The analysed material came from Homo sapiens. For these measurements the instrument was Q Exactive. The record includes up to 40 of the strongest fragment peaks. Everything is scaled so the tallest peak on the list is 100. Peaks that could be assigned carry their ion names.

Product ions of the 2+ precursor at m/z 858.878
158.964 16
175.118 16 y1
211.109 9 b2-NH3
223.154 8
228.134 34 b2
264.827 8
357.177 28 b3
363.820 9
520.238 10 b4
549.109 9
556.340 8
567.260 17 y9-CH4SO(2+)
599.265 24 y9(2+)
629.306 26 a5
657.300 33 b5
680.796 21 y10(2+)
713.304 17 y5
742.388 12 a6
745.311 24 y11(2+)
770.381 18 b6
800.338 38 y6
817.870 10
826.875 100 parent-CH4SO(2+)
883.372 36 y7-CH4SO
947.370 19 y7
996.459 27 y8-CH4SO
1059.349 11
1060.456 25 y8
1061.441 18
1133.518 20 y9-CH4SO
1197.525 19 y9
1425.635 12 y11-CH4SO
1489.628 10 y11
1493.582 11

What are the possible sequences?
#1 VQEYHIM[+15.9949]SSC[+57.0215]YQR, probability 0.99

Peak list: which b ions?
b2, b3, b4, b5 and b6.

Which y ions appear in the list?
y1, y5, y6, y7, y8, y9, y10 and y11.

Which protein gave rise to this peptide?
Fanconi anemia group D2 protein (FANCD2, Q9BXW9), residues 1052 to 1064.